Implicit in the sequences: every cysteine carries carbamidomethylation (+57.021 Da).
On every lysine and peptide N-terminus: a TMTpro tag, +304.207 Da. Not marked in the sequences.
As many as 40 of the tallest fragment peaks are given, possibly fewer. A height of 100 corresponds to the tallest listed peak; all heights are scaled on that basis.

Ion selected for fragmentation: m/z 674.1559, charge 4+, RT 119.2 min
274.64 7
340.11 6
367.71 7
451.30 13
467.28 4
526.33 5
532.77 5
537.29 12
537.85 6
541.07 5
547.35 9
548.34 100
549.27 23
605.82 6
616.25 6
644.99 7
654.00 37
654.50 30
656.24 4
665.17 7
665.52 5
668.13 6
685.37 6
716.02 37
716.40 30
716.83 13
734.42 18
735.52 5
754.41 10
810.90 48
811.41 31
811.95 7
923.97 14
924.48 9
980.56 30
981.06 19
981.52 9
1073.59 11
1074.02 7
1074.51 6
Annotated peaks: 274.64 -> y(2)^2; 367.71 -> y(3)^2; 451.30 -> y(1); 537.29 -> y(6)^2; 548.34 -> y(2); 605.82 -> b(6)^2; 654.50 -> b(7)^2; 716.40 -> y(3)-H2O; 734.42 -> y(3); 735.52 -> y(3) isotope; 754.41 -> b(9)^2; 810.90 -> b(10)^2; 923.97 -> b(12)^2; 980.56 -> b(13)^2; 1073.59 -> y(6)
Peptide matches:
1) KSGSELPSILPEIWPK - confident, 99%
Modifications: only the fixed ones; Elemental formula: C107[13C]21H208N22[15N]6O33; Mass error: -1.5 ppm; Share of listed intensity explained: 55%; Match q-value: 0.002; From protein: Sororin (CDCA5, Q96FF9); Position in protein: 32-47; Protein's organism: Homo sapiens; Residues whose order the peaks leave open: K1-L6, S8-I9, P11-E12

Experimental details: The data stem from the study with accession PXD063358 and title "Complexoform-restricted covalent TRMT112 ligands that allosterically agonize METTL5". The sample under study is from Homo sapiens. Recorded for this sample: strain: Ramos; material: cells; extract: streptavidin enrichment of probe-labelled proteins (protein-directed ABPP); method: TMT multiplex, MS3, Orbitrap; multiplexed conditions: DMSO or competitors FWG-1A, FWG-1B, FWG-2A, FWG-2B (50 µM, 3 h) followed by alkyne probes FWG-3A, FWG-3B, FWG-4A, FWG-4B (10 µM, 1 h); fraction: 10. The digestion used trypsin. Fragmented by CID. The fragment scans are low resolution (about ±0.5 m/z).